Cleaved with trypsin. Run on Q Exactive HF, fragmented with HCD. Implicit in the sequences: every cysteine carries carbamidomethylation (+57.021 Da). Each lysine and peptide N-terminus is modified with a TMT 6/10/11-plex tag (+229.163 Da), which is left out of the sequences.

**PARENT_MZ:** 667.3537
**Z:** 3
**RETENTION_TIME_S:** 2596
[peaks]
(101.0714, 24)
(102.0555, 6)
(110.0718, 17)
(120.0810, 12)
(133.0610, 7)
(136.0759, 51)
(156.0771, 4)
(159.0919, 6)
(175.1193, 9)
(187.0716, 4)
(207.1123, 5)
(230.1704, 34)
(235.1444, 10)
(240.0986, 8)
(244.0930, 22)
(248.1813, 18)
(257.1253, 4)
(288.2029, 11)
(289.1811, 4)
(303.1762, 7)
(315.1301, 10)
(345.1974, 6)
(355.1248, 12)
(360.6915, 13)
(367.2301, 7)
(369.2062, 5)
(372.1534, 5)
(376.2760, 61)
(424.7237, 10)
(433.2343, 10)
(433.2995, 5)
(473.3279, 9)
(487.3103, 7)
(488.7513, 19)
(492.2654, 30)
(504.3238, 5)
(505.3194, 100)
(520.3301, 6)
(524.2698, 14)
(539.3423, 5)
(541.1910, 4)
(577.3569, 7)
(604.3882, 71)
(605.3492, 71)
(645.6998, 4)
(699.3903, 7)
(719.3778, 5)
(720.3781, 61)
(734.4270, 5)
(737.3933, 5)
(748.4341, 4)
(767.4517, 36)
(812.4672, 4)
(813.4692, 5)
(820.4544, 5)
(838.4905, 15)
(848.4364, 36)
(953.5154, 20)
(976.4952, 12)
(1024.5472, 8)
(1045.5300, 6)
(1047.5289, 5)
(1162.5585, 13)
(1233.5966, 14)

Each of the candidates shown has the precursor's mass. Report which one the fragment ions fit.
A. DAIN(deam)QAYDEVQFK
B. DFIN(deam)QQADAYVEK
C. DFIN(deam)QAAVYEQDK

B - DFIN(deam)QQADAYVEK.

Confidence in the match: confident, 99%
Peak assignments:
101.0714 imm. Q
102.0555 imm. E
120.0810 imm. F
136.0759 imm. Y
187.0716 internal AD
230.1704 cleaved tag
244.0930 internal N(deam)Q
257.1253 internal QQ
315.1301 internal QAD
345.1974 b1
372.1534 internal N(deam)QQ
376.2760 y1
487.3103 y2-H2O
492.2654 b2
505.3194 y2
577.3569 a3
604.3882 y3
605.3492 b3
720.3781 b4
767.4517 y4
838.4905 y5
848.4364 b5
953.5154 y6
976.4952 b6
1024.5472 y7
1047.5289 b7
1162.5585 b8
1233.5966 b9